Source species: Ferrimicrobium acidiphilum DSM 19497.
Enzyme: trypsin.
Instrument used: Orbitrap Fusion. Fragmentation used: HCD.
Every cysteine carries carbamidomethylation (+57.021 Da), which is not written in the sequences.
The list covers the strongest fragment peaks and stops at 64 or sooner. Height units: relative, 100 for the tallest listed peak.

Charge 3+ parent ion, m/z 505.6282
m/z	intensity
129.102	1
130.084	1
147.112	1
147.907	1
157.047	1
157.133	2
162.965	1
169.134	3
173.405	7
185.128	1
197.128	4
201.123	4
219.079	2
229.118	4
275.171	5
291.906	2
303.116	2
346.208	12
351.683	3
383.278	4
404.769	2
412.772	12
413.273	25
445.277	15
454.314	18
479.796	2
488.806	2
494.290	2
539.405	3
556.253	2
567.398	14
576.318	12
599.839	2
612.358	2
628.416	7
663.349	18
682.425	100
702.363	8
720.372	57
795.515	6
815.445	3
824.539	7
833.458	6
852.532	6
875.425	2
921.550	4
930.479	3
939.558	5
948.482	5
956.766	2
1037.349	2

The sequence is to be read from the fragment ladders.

A precursor at m/z 505.6282 with charge 3+ means a neutral mass of 1513.863 Da.

y series, C-terminal residue first, counted from water plus a proton (19.018):
y1 147.112: +128.094 = K
y 275.171: +128.059 = a gap that fits Q, or A + G (order open)
y 346.208: +71.037 = A
y 445.277: +99.069 = V
y 576.318: +131.041 = M
y 663.349: +87.031 = S
y 720.372: +57.023 = G
y 833.458: +113.086 = L/I
y 948.482: +115.024 = D
Between the last y ion and the whole peptide (MH+): 566.39 = a gap, not read here

b ions read from the N-terminal end; the starting point is a proton (1.007):
b 383.278: +382.271 = a gap, not read here
b 454.314: +71.036 = A
b 567.398: +113.084 = L/I
b 682.425: +115.027 = D
b 795.515: +113.090 = L/I
b 852.532: +57.017 = G
b 939.558: +87.026 = S

From these steps alone: [382.271 Da]ALDLGSMVA[128.059 Da]K. Leu and Ile weigh the same, so both are written L.

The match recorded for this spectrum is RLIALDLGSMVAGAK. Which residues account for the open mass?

RLI weighs 382.269, for the gap of 382.271.
GA weighs 128.059, for the gap of 128.059.
Calculated mass 1513.865 Da; observed 1513.863 Da.

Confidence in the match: 0.99
Fragment ions: 682.425 -> b6 | 720.372 -> y8 | 454.314 -> b4 | 663.349 -> y7 | 445.277 -> y5 | 567.398 -> b5 | 346.208 -> y4 | 576.318 -> y6 | 702.363 -> y8-H2O | 824.539 -> a8 | 833.458 -> y9 | 852.532 -> b8 | 795.515 -> b7 | 939.558 -> b9 | 275.171 -> y3 | 948.482 -> y10 | 921.550 -> b9-H2O | 201.123 -> y2-NH3 | 383.278 -> b3 | 229.118 -> internal LD | 815.445 -> y9-H2O | 930.479 -> y10-H2O | 539.405 -> a5 | 351.683 -> y8-H2O 2+ | 157.133 -> internal IA-CO | 219.079 -> internal SM | 185.128 -> internal IA | 129.102 -> y1-H2O | 130.084 -> y1-NH3 | 147.112 -> y1